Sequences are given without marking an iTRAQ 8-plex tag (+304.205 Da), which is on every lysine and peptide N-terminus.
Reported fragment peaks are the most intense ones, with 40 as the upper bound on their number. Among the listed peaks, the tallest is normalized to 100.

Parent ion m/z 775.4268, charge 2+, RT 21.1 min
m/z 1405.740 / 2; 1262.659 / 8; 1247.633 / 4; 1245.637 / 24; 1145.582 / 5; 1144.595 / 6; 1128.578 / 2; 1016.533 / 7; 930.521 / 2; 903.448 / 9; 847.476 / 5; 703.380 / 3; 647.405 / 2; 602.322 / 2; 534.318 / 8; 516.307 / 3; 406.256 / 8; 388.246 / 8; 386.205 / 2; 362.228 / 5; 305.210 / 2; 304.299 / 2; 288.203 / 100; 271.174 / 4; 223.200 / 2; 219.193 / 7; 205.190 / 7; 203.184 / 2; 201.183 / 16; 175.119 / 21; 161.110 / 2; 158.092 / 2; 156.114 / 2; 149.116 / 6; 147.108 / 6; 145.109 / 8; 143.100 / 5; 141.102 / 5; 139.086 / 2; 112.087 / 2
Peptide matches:
- TQLEATAQDLR (0.99)
Modifications: only the fixed ones | Monoisotopic mass: 1548.8414 Da | Mass error: -1.5 ppm | Cleavages seen: 7 of 10 | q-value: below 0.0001 | From protein: Apolipoprotein Eb (A0A3Q1F5C2) | Position in protein: 224-234 | Protein's organism: Acanthochromis polyacanthus | Measured neutral mass: 1548.839 Da | Order taken from the database: E4-A5, A7-D9
Fragment ions: 112.087: Imm-R-NH3; 158.092: y1-NH3; 175.119: y1; 271.174: y2-NH3; 288.203: y2; 305.210: whole tag; 386.205: y3-NH3; 406.256: b1; 516.307: b2-H2O; 534.318: b2; 602.322: y5; 647.405: b3; 703.380: y6; 847.476: b5; 903.448: y8; 930.521: b6-H2O; 1016.533: y9; 1144.595: y10; 1245.637: b9-NH3; 1262.659: b9

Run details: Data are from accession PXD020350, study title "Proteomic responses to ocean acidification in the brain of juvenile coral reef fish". The sample was prepared from Acanthochromis polyacanthus. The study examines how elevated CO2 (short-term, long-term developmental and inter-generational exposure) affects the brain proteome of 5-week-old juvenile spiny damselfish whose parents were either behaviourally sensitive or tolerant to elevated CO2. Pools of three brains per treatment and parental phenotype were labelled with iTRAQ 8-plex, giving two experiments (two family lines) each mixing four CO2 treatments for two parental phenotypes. Experimental condition: material: whole brain; time: juvenile, 5 weeks old; extract: protein, tryptic peptides, SCX fractionated; mixed channels: control and elevated CO2 (short-term, long-term, inter-generational) for sensitive and tolerant parental phenotypes. The sample was digested using trypsin. Instrument for these spectra: Q Exactive HF.